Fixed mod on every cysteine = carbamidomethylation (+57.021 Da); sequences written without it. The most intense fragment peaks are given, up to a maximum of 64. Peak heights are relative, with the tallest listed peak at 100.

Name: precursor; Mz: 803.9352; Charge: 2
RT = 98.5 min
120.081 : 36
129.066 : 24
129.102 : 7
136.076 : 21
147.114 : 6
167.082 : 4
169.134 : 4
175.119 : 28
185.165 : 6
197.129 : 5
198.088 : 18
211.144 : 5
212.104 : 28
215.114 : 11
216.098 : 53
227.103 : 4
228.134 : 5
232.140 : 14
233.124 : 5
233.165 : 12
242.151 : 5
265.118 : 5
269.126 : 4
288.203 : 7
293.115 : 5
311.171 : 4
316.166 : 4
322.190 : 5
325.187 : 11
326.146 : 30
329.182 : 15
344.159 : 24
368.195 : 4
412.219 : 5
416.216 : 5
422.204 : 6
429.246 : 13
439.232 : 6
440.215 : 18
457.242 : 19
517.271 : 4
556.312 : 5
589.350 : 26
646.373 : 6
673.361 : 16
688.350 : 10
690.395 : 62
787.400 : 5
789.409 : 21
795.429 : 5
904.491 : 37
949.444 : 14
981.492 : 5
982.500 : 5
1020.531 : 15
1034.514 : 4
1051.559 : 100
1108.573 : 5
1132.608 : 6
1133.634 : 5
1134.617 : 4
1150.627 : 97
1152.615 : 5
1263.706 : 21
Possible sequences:
  GASQIVFVDTPGIFR 99%
Modifications: none
Molecular formula: C74H115N19O21
Calculated monoisotopic mass: 1605.8515 Da
Matched intensity: 67%
Protein: GTPase Era (era, A1AZ38)
Species: Paracoccus denitrificans
Observed mass: 1605.856 Da
Assigned peaks: 1051.559 -> y9 | 1150.627 -> y10 | 690.395 -> y6 | 216.098 -> b3 | 904.491 -> y8 | 120.081 -> imm F | 326.146 -> b4-H2O | 175.119 -> y1 | 589.350 -> y5 | 344.159 -> b4 | 129.066 -> b2 | 1263.706 -> y11 | 457.242 -> b5 | 440.215 -> b5-NH3 | 198.088 -> b3-H2O | 329.182 -> internal SQI | 429.246 -> a5 | 1132.608 -> y10-H2O | 439.232 -> b5-H2O | 556.312 -> b6 | 795.429 -> parent-NH3^2 | 322.190 -> y2 | 242.151 -> internal QI | 311.171 -> internal SQI-H2O

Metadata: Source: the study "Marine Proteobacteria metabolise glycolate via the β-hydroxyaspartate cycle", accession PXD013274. The sample analysed here came from Paracoccus denitrificans PD1222. Sample conditions: strain: PD1222; material: cells; time: mid-exponential phase; extract: SDS lysate, tryptic peptides (SP3). Proteolytic enzyme: trypsin. The instrument was Q Exactive.